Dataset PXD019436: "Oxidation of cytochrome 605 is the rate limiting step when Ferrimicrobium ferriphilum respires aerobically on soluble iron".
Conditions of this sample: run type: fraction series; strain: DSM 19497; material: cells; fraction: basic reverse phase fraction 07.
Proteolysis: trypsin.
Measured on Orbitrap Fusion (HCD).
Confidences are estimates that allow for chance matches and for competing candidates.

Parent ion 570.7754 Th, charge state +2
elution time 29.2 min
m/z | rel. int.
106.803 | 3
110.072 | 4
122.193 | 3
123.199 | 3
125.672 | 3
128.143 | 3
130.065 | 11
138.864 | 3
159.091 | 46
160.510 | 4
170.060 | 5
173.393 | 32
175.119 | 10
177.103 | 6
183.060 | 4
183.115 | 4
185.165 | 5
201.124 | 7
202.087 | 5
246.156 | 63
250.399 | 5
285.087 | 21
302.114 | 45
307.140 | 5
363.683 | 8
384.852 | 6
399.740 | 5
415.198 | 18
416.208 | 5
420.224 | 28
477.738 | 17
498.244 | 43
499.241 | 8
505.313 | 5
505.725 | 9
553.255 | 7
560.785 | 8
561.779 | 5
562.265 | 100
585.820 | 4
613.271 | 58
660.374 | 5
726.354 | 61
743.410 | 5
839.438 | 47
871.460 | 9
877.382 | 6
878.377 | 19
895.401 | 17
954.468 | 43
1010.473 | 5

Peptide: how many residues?
Its length is 9 residues.

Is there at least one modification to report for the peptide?
Negative.

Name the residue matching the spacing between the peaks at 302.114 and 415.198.
Gap: 113.084 | Match: leucine or isoleucine (L/I) | Residue mass: 113.084

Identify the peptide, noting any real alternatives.
1) WDLLDHDAR (confidence 0.99)

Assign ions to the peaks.
110.072	immonium H
159.091	immonium W
175.119	y1
246.156	y2
302.114	b2
307.140	y5++
363.683	y6++
415.198	b3
420.224	y7++
477.738	y8++
498.244	y4
562.265	parent-NH3++
613.271	y5
726.354	y6
839.438	y7
877.382	b7-H2O
895.401	b7
954.468	y8

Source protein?
GTPase Der (der, A0A0D8FRW3), residues 323 to 331.

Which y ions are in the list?
y1, y2, y4, y5, y6, y7 and y8.